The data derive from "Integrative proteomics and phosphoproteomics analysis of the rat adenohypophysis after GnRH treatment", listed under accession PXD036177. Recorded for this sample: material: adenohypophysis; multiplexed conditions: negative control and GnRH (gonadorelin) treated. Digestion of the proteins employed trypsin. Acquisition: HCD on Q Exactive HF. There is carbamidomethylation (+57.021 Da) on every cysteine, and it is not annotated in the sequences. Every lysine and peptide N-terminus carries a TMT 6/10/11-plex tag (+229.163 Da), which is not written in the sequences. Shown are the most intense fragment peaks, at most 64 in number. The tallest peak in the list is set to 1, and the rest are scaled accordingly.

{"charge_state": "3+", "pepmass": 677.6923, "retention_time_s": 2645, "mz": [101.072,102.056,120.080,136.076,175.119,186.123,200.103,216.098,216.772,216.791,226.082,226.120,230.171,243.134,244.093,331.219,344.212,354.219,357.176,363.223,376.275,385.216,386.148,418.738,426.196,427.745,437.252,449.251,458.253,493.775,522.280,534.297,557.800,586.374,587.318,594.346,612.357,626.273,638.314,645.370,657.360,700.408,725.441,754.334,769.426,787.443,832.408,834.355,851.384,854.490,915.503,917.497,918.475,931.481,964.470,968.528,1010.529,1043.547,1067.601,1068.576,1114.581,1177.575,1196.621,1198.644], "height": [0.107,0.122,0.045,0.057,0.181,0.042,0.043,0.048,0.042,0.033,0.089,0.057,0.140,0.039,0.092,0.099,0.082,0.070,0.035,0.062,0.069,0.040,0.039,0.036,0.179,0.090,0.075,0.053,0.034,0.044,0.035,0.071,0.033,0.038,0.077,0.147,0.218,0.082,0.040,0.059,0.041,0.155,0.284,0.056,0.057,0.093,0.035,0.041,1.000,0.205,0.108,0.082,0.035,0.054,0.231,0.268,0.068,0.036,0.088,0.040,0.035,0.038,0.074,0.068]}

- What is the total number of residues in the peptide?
  The peptide has 15 residues.

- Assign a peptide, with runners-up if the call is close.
  1) TPPSLENVLPQCYQR (99%)

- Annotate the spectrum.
  851.38: y6
725.44: b5
968.53: b7
964.47: y7
612.36: b4
854.49: b6
175.12: y1
426.20: y6^2
594.35: b4-18
230.17: cleaved tag
102.06: imm(E)
101.07: imm(Q)
331.22: b1
244.09: int(EN)
226.08: int(EN-18)
1067.60: b8
626.27: y4
136.08: imm(Y)
226.12: int(PQ)
754.33: y5
216.10: int(EN-28)
834.36: y6-17
638.31: int(PPSLEN)
243.13: int(LE)
386.15: int(PQC)
1177.58: y9
357.18: int(LEN)